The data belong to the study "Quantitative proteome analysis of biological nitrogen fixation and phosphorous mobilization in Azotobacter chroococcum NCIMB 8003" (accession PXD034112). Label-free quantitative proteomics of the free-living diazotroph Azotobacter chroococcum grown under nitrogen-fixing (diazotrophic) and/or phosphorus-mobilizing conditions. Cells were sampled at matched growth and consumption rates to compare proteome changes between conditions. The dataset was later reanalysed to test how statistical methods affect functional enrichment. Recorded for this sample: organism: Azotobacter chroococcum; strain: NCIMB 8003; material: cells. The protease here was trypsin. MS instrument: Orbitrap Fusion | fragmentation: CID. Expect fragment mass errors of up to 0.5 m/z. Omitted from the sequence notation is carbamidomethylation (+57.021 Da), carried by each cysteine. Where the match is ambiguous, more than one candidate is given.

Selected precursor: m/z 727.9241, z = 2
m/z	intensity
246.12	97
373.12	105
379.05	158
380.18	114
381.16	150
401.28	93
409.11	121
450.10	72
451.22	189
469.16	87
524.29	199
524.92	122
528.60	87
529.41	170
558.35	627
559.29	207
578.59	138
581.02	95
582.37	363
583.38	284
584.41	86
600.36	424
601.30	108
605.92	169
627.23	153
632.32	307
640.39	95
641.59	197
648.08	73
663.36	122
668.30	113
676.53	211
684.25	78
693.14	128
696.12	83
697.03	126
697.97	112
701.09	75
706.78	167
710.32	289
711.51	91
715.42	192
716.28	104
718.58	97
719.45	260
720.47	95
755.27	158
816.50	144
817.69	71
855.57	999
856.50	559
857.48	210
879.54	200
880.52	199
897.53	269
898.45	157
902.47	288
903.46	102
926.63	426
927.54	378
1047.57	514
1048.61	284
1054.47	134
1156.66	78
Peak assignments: y2 +VK 246.12, y5 +PSQ 558.35, y8 +PSL 855.57, y9 +A 926.63, y11^2 +TQ 578.59, y13^2 +VI 684.25, b4 401.28, b5 +Q 529.41, b6 +A 600.36, b9 +PSL 897.53, b6-H2O 582.37, b9-H2O 879.54, y5 13C 559.29, b6 13C 601.30, y8 13C 856.50, b9 13C 898.45
Proposed sequence: SVITQAPSLPSQVK (0.99)
Precursor mass error: +13.5 ppm
Bond coverage: 7 of 13
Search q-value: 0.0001
Order not fixed by the main ion series: V2-I3, P7-L9, P10-Q12, V13-K14